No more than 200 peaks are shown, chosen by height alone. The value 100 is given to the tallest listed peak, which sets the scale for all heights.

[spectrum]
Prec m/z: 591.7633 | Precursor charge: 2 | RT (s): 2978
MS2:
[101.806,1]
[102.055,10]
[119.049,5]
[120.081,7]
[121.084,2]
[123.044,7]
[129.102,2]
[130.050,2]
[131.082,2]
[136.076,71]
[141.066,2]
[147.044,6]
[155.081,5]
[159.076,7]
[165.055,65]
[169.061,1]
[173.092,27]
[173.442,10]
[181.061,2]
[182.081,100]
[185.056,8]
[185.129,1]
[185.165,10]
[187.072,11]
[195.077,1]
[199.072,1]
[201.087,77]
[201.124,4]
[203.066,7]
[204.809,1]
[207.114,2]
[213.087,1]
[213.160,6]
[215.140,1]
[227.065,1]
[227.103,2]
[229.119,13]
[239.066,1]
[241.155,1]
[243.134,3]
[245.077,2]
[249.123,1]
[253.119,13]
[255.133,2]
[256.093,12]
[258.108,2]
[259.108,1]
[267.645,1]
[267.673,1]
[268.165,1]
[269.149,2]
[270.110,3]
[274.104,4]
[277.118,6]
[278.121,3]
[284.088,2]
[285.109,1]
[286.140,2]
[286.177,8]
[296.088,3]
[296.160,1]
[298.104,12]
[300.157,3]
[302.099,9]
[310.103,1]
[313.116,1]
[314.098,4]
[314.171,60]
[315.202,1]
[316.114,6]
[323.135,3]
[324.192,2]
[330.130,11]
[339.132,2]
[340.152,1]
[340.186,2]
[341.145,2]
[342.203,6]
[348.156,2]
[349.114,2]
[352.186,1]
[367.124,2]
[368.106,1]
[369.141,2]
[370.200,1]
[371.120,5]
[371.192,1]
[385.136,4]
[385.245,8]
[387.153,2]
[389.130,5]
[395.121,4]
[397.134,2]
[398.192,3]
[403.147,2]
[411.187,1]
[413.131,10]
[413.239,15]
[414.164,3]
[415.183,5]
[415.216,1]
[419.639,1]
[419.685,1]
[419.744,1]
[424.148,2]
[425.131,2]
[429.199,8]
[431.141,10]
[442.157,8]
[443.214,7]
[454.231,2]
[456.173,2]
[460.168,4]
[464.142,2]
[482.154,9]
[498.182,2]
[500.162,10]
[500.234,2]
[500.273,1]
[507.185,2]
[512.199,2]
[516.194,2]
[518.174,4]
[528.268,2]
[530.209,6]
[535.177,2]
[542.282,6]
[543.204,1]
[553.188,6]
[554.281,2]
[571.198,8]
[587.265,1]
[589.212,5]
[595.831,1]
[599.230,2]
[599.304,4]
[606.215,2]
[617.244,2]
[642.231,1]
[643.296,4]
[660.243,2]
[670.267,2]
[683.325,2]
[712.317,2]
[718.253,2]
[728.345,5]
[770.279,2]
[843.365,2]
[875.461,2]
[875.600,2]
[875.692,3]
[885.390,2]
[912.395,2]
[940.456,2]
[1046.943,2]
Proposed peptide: AEIVEGEDSAY, almost certain, 99%
PTMs: none; Chemical formula: C50H75N11O22; Theoretical neutral mass: 1181.5088 Da; Matched intensity: 60%; Bonds covered: 9 of 10; From protein: Filamin-C (FLNC, Q14315); Species: Homo sapiens; Residues whose order the peaks leave open: A1-E2
Fragment ions: immonium E (102.055), internal-SA-CO (131.082), immonium Y (136.076), internal-SA-H2O (141.066), internal-SA (159.076), internal-EG-H2O (169.061), a2 (173.092), y1 (182.081), internal-DS-H2O (185.056), internal-IV-CO (185.165), internal-EG (187.072), b2 (201.087), internal-VE-CO (201.124), internal-DS (203.066), internal-IV (213.160), internal-EI-CO (215.140), internal-ED-H2O (227.065), internal-VE (229.119), internal-EI (243.134), internal-ED (245.077), y2 (253.119), internal-DSA-H2O (256.093), internal-DSA (274.104), internal-GED-H2O (284.088), internal-VEG (286.140), a3 (286.177), b3-H2O (296.160), internal-EGE-H2O (298.104), internal-GED (302.099), b3 (314.171), internal-EGE (316.114), internal-EIV-H2O (324.192), y3 (340.152), internal-EIV (342.203), a4 (385.245), internal-GEDS (389.130), internal-EDSA (403.147), b4 (413.239), internal-VEGE (415.183), internal-EGED (431.141), b5 (542.282), b6 (599.304), b7 (728.345), y7 (770.279), b8 (843.365), b9-H2O (912.395)

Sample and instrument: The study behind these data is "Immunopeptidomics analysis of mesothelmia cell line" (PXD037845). Sampled organism(s): Homo sapiens. The analysis was done without digesting the sample with a protease. Spectra from Orbitrap Fusion.